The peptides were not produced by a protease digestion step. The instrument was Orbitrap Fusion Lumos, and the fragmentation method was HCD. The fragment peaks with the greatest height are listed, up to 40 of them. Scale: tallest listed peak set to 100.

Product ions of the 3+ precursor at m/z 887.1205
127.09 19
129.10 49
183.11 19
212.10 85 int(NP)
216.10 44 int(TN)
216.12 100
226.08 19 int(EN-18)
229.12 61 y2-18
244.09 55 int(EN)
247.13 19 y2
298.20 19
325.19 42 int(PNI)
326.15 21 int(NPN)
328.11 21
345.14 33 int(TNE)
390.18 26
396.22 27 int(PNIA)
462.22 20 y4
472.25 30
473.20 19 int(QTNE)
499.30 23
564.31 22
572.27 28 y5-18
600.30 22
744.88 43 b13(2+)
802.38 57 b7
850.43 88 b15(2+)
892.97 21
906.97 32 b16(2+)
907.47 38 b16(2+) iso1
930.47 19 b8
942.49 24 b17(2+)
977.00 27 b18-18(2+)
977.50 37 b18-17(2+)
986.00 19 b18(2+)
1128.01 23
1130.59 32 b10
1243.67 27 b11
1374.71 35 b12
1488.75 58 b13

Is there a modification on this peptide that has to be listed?
No.

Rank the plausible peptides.
AMKEENVKTVLMNPNIASVQTNEV (0.99)

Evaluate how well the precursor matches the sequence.
The error is +1.5 ppm relative to the theoretical m/z of 887.1192.

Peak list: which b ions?
b7, b8, b10, b11, b12, b13, b15, b16, b17 and b18.